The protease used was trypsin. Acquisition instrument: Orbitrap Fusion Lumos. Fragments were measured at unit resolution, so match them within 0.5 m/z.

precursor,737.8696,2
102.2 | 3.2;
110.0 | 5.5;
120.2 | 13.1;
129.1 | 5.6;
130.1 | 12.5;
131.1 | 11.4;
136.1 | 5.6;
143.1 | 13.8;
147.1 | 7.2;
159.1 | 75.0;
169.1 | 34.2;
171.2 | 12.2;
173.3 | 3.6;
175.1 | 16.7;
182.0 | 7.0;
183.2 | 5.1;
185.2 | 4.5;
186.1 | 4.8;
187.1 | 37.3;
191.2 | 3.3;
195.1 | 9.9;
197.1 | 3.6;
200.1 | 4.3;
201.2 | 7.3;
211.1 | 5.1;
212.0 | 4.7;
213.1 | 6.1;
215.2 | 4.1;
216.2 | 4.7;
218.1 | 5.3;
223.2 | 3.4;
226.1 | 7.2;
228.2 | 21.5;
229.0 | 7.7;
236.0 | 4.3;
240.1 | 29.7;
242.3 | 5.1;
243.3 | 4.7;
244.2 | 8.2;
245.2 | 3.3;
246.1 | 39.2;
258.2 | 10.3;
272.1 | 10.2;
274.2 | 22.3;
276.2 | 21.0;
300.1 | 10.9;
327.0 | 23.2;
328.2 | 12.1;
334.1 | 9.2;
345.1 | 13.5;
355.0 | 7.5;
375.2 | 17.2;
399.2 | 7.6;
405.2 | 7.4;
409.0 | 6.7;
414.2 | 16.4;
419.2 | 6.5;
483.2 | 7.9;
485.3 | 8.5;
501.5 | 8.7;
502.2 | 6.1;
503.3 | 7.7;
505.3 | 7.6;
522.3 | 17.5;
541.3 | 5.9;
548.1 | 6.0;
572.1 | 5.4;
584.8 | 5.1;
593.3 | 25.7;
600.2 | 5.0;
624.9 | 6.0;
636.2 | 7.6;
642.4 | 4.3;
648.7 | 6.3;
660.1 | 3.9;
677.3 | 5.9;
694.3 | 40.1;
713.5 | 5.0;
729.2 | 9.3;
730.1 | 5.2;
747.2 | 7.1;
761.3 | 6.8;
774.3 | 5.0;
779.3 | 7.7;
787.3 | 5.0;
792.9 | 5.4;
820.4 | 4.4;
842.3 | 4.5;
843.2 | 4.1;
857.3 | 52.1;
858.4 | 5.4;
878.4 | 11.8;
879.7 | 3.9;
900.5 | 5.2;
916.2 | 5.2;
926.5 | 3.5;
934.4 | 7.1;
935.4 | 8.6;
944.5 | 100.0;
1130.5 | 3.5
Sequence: VSASWSYTAFVTR (confidence 99%)
Mods: none; Formula: C68H99N17O20; Monoisotopic mass: 1473.7252 Da; Mass error: -0.4 ppm; Cleavages seen: 11 of 12; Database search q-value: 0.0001
Peak annotations: [(175.1, "y(1)"), (276.2, "y(2)"), (375.2, "y(3)"), (522.3, "y(4)"), (593.3, "y(5)"), (694.3, "y(6)"), (857.3, "y(7)"), (944.5, "y(8)"), (1130.5, "y(9)"), (187.1, "b(2)"), (258.2, "b(3)"), (345.1, "b(4)"), (505.3, "y(4)-NH3"), (677.3, "y(6)-NH3"), (926.5, "y(8)-H2O"), (169.1, "b(2)-H2O"), (240.1, "b(3)-H2O"), (327.0, "b(4)-H2O"), (935.4, "b(9)-H2O"), (503.3, "a(5)"), (120.2, "F immonium"), (136.1, "Y immonium"), (858.4, "y(7) iso1")]